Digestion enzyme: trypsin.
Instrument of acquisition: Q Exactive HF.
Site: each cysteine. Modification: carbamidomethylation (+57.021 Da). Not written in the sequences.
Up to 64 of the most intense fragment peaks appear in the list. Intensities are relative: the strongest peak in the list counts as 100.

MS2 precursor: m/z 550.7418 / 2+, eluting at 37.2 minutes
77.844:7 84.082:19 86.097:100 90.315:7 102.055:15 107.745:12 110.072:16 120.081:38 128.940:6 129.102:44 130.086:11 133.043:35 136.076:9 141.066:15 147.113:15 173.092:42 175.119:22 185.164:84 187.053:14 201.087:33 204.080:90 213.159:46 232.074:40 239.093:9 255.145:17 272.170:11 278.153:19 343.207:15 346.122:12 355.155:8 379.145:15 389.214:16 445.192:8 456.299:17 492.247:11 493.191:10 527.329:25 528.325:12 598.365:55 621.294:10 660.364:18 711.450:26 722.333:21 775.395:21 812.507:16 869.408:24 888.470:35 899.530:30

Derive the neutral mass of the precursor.
1099.469 Da, calculated as (m/z − 1.00728) × 2.

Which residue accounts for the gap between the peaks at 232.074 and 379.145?
Observed difference: 147.071. Matching residue: phenylalanine (F). Residue mass: 147.068.

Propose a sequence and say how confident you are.
CAFTEDVMK (99%)

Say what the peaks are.
84.082 → immonium K-17
102.055 → immonium E
120.081 → immonium F
129.102 → y1-18
130.086 → y1-17
133.043 → a1
147.113 → y1
204.080 → a2
232.074 → b2
278.153 → y2
346.122 → internal-TED
379.145 → b3
445.192 → internal-TEDV
492.247 → y4
493.191 → internal-FTED
621.294 → y5
722.333 → y6
869.408 → y7

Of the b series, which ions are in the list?
b2 and b3.

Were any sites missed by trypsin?
No missed cleavages.

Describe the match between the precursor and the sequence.
Taking 550.7412 as the calculated m/z, the error equals +1.1 ppm.